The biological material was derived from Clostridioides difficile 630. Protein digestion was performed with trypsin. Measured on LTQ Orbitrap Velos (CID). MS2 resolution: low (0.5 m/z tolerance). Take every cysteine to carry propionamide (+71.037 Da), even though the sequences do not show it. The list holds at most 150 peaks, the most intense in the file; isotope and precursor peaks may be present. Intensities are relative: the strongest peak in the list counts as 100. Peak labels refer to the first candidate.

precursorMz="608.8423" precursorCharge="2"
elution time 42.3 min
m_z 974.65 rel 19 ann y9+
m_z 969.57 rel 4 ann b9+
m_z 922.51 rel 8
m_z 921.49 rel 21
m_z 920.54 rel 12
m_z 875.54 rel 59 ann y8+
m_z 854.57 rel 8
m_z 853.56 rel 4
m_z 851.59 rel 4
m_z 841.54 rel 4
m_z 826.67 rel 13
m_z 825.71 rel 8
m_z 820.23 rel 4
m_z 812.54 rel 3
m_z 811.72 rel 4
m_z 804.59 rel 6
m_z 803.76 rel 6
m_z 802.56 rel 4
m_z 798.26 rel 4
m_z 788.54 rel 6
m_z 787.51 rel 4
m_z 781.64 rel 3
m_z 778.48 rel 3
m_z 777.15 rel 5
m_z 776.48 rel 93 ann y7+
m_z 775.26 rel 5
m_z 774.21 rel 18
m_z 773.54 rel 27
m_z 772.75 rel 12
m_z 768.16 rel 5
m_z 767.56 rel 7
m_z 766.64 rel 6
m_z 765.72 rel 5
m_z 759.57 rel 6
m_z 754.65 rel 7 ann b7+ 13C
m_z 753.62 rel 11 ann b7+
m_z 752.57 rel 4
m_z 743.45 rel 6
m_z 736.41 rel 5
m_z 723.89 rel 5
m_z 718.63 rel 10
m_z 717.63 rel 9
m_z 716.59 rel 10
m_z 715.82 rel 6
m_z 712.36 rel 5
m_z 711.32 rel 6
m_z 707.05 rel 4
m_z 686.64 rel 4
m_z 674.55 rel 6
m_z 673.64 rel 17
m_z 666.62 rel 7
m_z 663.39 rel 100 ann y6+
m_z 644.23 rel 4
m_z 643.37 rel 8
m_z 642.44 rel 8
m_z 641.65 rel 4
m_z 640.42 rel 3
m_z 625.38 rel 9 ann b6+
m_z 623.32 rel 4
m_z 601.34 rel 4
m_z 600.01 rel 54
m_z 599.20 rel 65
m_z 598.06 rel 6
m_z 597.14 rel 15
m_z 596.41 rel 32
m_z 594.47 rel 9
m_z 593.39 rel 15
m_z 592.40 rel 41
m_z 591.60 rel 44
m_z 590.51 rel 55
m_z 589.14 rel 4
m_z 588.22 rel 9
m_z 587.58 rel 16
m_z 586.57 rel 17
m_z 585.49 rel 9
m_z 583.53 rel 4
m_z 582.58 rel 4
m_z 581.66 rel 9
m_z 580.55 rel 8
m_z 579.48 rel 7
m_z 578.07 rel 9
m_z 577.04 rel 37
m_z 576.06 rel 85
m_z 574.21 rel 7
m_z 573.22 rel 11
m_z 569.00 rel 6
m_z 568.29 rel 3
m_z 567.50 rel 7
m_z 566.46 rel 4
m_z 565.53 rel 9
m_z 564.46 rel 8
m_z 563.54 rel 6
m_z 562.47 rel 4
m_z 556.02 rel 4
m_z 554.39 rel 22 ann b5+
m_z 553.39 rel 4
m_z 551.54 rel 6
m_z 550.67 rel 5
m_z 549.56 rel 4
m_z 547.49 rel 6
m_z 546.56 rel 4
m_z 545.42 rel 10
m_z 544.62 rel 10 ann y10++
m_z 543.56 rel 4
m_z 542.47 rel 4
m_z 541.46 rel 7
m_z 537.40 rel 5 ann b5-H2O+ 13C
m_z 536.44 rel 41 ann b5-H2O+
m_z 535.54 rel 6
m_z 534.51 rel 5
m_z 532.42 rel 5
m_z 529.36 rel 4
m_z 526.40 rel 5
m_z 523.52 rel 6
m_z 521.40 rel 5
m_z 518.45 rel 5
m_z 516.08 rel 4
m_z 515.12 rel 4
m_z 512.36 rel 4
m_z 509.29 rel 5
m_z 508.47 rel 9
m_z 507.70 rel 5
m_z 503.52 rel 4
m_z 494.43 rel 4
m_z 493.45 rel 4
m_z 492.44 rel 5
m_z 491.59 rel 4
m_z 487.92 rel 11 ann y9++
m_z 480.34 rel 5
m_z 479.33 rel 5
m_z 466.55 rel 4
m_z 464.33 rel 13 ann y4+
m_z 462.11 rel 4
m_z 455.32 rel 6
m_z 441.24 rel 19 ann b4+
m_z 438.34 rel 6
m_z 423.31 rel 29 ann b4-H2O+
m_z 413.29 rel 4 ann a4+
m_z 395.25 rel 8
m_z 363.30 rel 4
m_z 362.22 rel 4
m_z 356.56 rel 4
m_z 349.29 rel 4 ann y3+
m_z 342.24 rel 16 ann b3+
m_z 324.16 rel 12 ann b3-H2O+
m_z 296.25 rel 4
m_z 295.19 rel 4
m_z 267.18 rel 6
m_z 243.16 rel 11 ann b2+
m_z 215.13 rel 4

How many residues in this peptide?
It has 11 residues.

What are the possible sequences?
ELVVIAQDTTK
Assignment confidence: confident, 99%